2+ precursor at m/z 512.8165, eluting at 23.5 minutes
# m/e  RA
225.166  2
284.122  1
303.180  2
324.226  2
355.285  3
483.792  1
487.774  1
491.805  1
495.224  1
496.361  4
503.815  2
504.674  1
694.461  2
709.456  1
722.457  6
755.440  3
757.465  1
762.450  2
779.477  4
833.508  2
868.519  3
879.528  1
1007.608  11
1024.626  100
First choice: RLILPEGAR, probability 99%
Chemical formula: C45H81N15O12 | Calculated mass: 1023.6189 Da | Cleavages seen: 5 of 8 | Precursor neutral mass: 1023.618 Da | Order not shown by the fragments: P5-E6, A8-R9
Peak assignments: 303.180 y3, 755.440 y7, 868.519 y8, 496.361 b4, 722.457 b6, 779.477 b7, 762.450 b7-NH3, 355.285 a3, 694.461 a6, 503.815 precursor-H2O++, 1024.626 precursor

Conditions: Source species: Caulobacter vibrioides NA1000. The sample: strain: NA1000; medium: PYE. The proteins had been digested by trypsin. Mass spectrometer: timsTOF Pro.